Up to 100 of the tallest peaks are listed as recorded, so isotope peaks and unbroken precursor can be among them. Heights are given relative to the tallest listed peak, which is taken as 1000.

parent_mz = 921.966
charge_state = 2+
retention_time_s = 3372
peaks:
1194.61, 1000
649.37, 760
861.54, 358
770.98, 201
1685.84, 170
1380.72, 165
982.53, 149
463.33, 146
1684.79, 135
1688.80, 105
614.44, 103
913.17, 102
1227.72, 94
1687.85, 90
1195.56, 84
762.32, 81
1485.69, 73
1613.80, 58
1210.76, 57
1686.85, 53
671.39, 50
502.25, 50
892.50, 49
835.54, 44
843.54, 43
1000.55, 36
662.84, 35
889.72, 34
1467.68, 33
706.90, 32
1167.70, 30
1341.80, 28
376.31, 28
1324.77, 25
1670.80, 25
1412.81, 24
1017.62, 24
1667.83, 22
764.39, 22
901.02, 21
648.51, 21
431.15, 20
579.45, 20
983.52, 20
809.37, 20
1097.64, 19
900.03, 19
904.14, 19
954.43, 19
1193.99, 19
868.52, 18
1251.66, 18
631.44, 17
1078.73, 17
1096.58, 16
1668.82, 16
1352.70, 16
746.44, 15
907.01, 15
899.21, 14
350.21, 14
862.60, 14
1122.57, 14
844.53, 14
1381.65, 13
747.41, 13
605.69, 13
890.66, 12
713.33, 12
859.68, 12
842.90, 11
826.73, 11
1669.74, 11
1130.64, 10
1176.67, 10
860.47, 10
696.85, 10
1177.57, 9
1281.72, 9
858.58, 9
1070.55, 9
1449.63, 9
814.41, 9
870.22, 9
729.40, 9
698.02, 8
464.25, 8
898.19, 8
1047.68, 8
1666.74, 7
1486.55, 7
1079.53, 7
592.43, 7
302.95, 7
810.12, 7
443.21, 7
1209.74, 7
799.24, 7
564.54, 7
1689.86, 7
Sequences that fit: {"[Acetyl]-MEQANPLRPDGESK[TMT6plex]": 0.99}
Elemental formula: C74[13C]4H128N21[15N]O27S
Protein: Centromere protein O (CENPO, Q9BU64)
Protein positions: 1-14
Species: Homo sapiens
Observed mass: 1841.917 Da
Explained peaks: 1194.61 b10 | 649.37 y4 | 861.54 y6 | 770.98 y12++ | 1380.72 b12 | 982.53 b8 | 463.33 y2 | 614.44 y9++ | 913.17 parent-H2O++ | 1227.72 y9 | 1195.56 b10 13C | 1210.76 y9-NH3 | 671.39 y10++ | 502.25 b4 | 835.54 y13++ | 843.54 y6-H2O | 1000.55 y7-NH3 | 1467.68 b13 | 706.90 y11++ | 1341.80 y10 | 376.31 y1 | 1324.77 y10-NH3 | 1412.81 y11 | 1017.62 y7 | 764.39 y5 | 431.15 b3 | 983.52 b8 13C | 862.60 y6 13C | 1381.65 b12 13C | 464.25 y2 13C

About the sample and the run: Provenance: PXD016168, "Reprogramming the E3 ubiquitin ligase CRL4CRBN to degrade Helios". Taxonomy: Homo sapiens. Recorded for this sample: run type: fraction series; strain: Jurkat; material: cells; health: T-cell acute lymphoblastic leukemia cell line; time: 4 hours; tmt channels: vehicle (DMSO) x3, ALV1 1 µM, ALV2 1 µM; fraction: 8. Proteolysis: trypsin. Instrument: Orbitrap Fusion Lumos (fragmentation by CID). Fragments were measured at unit resolution, so match them within 0.5 m/z.